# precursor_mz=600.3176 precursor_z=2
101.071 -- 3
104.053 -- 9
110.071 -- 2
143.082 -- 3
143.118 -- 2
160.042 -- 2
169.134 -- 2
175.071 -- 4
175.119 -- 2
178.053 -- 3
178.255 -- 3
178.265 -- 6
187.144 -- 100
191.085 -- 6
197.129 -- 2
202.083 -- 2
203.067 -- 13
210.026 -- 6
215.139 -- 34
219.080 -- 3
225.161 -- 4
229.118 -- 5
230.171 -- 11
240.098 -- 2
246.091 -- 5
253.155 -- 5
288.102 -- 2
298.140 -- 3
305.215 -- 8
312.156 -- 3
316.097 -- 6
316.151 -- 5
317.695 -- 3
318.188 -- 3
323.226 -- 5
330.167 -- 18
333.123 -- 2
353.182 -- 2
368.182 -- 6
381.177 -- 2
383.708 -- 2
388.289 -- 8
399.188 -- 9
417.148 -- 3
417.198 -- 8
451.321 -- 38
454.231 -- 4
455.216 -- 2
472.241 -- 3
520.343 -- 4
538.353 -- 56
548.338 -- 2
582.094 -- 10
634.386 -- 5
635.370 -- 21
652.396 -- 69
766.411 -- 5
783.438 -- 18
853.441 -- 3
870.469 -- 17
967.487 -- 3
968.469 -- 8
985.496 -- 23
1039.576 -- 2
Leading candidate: TLDSMNSK[TMTpro] (prob. 99%)
Calculated monoisotopic mass: 1198.6188 Da
Intensity explained: 81%
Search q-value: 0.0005
Protein: Glycogen [starch] synthase, muscle (Gys1, Q9Z1E4)
Residues: 90-97
Taxon: Mus musculus
Annotation: imm M at 104.053; internal DS-CO at 175.071; a2 at 187.144; internal SM-CO at 191.085; b2-H2O at 197.129; internal NS at 202.083; internal DS at 203.067; b2 at 215.139; internal SM at 219.080; internal LD at 229.118; internal MN at 246.091; internal LDS-H2O at 298.140; tag ion at 305.215; b3-H2O at 312.156; internal LDS at 316.151; b3 at 330.167; internal SMN at 333.123; y4-NH3++ at 383.708; b4-H2O at 399.188; b4 at 417.198; y1 at 451.321; y2-H2O at 520.343; y2 at 538.353; y3-H2O at 634.386; y3-NH3 at 635.370; y3 at 652.396; y4-NH3 at 766.411; y4 at 783.438; y5-NH3 at 853.441; y5 at 870.469; y6-H2O at 967.487; y6-NH3 at 968.469; y6 at 985.496

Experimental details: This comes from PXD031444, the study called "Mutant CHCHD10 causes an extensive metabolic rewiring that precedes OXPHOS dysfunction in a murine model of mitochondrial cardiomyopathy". Sample: Mus musculus. Experimental condition: material: heart. Digest: trypsin. Spectra from Orbitrap Fusion Lumos, fragmentation method HCD.